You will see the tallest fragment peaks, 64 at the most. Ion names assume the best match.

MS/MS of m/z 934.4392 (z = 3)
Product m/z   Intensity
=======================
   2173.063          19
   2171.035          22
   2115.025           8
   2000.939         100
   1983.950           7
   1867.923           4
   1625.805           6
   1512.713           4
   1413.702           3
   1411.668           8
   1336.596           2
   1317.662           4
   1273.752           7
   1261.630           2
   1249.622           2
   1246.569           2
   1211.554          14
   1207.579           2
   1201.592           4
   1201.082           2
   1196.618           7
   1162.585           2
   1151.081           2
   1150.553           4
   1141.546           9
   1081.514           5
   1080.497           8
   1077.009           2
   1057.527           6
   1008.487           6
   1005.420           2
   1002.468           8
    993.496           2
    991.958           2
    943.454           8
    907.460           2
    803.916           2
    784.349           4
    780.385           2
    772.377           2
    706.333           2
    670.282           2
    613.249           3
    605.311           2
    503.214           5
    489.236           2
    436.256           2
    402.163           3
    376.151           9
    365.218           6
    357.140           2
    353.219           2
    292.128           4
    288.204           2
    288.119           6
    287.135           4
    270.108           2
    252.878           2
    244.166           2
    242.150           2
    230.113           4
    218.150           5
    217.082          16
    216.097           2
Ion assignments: y2 = 218.150, y3 = 365.218, y4 = 436.256, y7 = 780.385, y8 = 943.454, y9 = 1080.497, y10 = 1211.554, y12 = 1411.668, y12^2 = 706.333, y13 = 1512.713, y14 = 1625.805, y17 = 2000.939, y18^2 = 1057.527, y19 = 2171.035, b2 = 217.082, b3 = 288.119, b4 = 402.163, b5 = 503.214, y17-H2O^2 = 991.958, y19-H2O^2 = 1077.009, y20-NH3^2 = 1141.546, b3-H2O = 270.108, b7-H2O = 670.282, b8-NH3 = 784.349, b18-H2O^2 = 1002.468, int. NT = 216.097, int. TQ = 230.113, int. ANT = 287.135, int. PYD = 376.151, int. LPYD = 489.236
First choice: SEANTQGLPYDLTSIMHYENTAFAK (firm)
PTMs: none
Formula: C123H185N31O42S
Calculated monoisotopic mass: 2800.3014 Da
Precursor error: -2.0 ppm
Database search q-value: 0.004
Source protein: Metalloendopeptidase (NEMVEDRAFT_v1g98917, A7RZN5)
Protein positions: 118-142
Species: Nematostella vectensis
Observed mass: 2800.296 Da
Specificity: one end was not made by the enzyme
Stretches of unproven order: S1-E2, P9-D11, S14-I15, E19-T21, A24-K25

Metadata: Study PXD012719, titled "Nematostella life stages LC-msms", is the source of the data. Sample origin: Nematostella vectensis. Proteolysis was carried out with trypsin. Instrument of acquisition: Q Exactive. Multiply charged fragments may be listed at their singly charged m/z, since the data were charge-deconvoluted.